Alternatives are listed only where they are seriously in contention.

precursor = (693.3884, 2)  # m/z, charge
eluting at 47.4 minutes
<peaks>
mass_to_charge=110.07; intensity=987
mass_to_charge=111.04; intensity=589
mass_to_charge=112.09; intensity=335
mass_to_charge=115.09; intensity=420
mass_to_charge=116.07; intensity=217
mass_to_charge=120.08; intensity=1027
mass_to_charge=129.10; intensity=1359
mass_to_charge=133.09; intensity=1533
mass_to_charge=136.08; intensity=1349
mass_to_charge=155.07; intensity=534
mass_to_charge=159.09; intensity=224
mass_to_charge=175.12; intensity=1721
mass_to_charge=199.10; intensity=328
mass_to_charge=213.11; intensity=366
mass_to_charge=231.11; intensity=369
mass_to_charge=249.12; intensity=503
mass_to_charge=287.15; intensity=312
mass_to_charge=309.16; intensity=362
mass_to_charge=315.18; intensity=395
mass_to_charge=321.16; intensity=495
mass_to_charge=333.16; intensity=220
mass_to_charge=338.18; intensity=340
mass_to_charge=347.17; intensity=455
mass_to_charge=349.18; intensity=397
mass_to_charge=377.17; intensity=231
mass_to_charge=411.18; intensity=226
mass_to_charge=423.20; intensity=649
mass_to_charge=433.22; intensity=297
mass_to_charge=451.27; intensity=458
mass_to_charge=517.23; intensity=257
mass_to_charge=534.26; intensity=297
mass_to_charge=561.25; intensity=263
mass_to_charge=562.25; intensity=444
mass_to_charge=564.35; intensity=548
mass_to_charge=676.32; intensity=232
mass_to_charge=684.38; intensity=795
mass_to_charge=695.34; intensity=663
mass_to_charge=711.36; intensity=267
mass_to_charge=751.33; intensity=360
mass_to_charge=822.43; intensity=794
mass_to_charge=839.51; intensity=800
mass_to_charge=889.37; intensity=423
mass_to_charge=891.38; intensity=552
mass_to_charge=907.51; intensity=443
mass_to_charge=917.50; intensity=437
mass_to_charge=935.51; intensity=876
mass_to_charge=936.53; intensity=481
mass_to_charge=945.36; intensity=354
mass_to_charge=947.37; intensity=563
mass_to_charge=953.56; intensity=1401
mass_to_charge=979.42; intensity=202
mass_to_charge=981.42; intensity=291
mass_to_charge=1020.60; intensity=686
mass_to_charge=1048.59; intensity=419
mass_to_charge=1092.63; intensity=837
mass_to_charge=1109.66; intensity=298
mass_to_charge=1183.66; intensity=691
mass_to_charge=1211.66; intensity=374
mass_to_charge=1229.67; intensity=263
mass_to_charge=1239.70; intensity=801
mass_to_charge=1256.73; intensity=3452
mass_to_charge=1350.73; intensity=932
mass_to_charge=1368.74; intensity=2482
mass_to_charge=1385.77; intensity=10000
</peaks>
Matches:
* EFRNFKIIYR (99%)
Formula: C66H100N18O15 | Mass error: +0.5 ppm | Explained intensity: 62% | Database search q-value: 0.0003 | Protein: AP-2 complex subunit sigma (AP2S1, P53680) | Location: 51-60 | Taxon: Homo sapiens | Precursor neutral mass: 1384.762 Da
Labelled peaks: prec 1385.77, y9 1256.73, y1 175.12, y7 953.56, imm. Y 136.08, imm. F 120.08, b7 935.51, y8-NH3 1092.63, y9-NH3 1239.70, y6 839.51, prec-H2O^2 684.38, b6 822.43, a9 1183.66, a8 1020.60, y4 564.35, a2 249.12, y2-NH3 321.16, y7-NH3 936.53, y3 451.27, a7 907.51, b7-H2O 917.50, b8 1048.59, b9 1211.66, y2 338.18, imm. R-NH3 112.09, y8 1109.66, b3 433.22, b5-H2O 676.32

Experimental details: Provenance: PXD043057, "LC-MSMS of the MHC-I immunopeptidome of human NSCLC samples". Sample from Homo sapiens. Experimental condition: material: lung tumor tissue; clinical group: non-small cell lung carcinoma; extract: MHC class I immunoprecipitation (W6/32), eluted peptides. Peptides analyzed as is, no protease digest. MS/MS acquired on orbitrap.